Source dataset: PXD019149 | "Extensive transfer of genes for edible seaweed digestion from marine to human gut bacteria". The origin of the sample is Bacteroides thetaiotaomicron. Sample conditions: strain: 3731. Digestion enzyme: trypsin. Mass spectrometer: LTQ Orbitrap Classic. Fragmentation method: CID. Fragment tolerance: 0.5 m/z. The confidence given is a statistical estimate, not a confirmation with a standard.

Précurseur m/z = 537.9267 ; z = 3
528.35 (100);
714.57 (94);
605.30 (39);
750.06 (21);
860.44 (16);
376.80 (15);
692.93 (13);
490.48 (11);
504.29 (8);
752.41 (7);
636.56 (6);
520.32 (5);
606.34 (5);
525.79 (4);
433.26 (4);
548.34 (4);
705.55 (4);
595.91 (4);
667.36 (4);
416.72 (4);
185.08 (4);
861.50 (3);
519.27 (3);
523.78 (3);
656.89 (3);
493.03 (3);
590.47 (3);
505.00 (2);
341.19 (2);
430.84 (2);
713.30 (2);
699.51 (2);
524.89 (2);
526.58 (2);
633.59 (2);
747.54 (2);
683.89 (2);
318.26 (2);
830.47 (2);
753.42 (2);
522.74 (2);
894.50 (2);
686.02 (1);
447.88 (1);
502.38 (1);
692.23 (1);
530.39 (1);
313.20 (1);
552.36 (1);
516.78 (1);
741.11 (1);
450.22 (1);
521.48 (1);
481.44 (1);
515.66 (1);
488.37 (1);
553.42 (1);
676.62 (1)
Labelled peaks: 433.26 -> y5; 548.34 -> y6 +D; 605.30 -> y7 +G; 752.41 -> y8 +F; 376.80 -> y8^2; 636.56 -> y12^2; 714.57 -> y14^2 +GV; 750.06 -> y15^2 +A; 185.08 -> b2 +IA; 341.19 -> b4 +GV; 713.30 -> b7 +KED; 860.44 -> b8 +F; 430.84 -> b8^2; 504.29 -> b9^2 +F; 590.47 -> b11^2 +GD; 667.36 -> b13-H2O^2; 606.34 -> y7+i; 753.42 -> y8+i; 861.50 -> b8+i
Top hit: IAGVKEDFFGDN[Deamidated]GGGK - firm, 98%
Modified residues: deamidation on N12
Chemical formula: C71H106N18O25
Error: +0.4 ppm
Cleavages seen: 8 of 15
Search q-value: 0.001
From protein: Porin family protein (DW011_22290, A0A173TQS5)
Location: 121-136